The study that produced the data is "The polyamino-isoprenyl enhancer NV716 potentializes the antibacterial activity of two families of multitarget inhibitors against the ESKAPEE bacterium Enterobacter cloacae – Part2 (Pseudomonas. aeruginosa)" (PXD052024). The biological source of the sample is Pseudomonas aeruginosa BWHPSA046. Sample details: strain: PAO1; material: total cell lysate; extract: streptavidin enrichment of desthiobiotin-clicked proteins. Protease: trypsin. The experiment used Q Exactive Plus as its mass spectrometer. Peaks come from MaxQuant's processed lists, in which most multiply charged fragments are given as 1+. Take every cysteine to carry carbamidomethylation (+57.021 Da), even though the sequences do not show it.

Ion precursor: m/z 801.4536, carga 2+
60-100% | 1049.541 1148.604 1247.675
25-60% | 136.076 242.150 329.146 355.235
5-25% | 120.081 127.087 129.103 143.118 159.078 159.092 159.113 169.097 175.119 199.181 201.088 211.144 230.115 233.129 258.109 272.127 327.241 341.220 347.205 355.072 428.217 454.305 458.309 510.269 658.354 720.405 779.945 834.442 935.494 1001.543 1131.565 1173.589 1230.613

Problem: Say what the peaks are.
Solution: 136.076 imm(Y) | 175.119 y1 | 211.144 int. PL | 242.150 b3 | 327.241 a4 | 347.205 y3 | 355.235 b4 | 454.305 b5 | 510.269 y4 | 720.405 y6 | 834.442 y7 | 935.494 y8 | 1049.541 y9 | 1148.604 y10 | 1247.675 y11

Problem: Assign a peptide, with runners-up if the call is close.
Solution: AGLIVVNTNPLYTAR (0.99)

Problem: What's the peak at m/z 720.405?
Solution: mz=720.405; ion=y6; description=the last 6 residues (PLYTAR), charge 1+

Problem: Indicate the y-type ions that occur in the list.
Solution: y1, y3, y4, y6, y7, y8, y9, y10 and y11.

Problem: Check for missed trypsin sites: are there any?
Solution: None present.

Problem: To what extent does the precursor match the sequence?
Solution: The mass error is -0.7 ppm, as the calculated m/z is 801.4541.